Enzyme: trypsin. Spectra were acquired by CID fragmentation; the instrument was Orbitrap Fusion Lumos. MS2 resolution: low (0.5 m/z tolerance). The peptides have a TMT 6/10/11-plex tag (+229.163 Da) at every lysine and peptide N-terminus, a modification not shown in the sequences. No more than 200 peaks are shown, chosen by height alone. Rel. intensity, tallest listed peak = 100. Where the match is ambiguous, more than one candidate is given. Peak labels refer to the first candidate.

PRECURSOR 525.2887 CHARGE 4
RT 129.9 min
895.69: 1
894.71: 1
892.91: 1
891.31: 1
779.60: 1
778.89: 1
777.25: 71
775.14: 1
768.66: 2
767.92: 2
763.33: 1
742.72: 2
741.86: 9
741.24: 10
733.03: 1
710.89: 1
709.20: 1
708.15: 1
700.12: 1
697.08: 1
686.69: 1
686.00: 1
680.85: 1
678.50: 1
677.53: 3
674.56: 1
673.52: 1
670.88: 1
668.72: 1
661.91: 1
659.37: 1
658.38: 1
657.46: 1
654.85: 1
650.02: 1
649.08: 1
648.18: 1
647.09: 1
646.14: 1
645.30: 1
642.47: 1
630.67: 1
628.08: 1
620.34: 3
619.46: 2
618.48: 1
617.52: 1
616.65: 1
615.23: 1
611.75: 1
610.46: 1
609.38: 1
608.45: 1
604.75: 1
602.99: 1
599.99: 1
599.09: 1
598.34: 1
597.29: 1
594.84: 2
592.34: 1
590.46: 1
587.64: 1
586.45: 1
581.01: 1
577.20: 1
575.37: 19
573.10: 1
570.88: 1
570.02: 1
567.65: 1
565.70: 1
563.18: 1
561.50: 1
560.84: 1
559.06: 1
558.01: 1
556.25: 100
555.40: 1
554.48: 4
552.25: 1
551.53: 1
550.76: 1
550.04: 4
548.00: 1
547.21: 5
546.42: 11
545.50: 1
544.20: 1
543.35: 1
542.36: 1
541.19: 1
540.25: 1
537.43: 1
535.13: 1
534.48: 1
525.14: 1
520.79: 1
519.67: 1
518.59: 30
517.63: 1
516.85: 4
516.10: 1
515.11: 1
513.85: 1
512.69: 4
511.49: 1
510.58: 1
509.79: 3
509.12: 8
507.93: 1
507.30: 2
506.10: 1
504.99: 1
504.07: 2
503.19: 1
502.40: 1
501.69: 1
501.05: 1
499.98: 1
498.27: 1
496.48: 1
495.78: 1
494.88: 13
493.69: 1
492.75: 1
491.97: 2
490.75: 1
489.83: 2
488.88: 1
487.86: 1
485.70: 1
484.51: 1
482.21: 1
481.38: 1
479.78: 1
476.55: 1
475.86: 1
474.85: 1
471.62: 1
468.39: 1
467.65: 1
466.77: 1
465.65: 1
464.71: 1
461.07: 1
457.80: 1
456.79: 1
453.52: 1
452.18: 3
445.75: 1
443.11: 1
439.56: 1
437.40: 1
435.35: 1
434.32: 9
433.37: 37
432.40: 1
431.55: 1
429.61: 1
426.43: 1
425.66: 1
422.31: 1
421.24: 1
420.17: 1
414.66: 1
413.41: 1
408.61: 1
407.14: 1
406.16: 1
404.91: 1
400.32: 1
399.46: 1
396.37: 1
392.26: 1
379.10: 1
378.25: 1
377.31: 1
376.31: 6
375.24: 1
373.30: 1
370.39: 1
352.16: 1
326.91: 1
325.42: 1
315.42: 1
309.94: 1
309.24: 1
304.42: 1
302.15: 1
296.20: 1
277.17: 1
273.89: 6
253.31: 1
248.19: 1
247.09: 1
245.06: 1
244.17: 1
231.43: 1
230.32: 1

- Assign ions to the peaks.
  376.31: y1
433.37: y2
546.42: y3
273.89: y3^2+
489.83: b7^2+
554.48: b8^2+
677.53: b10^2+
741.24: b11^2+
777.25: b12^2+
377.31: y1 13C
434.32: y2 13C

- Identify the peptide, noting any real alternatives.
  {"QALHEAVEMDQAIGK": "99%"}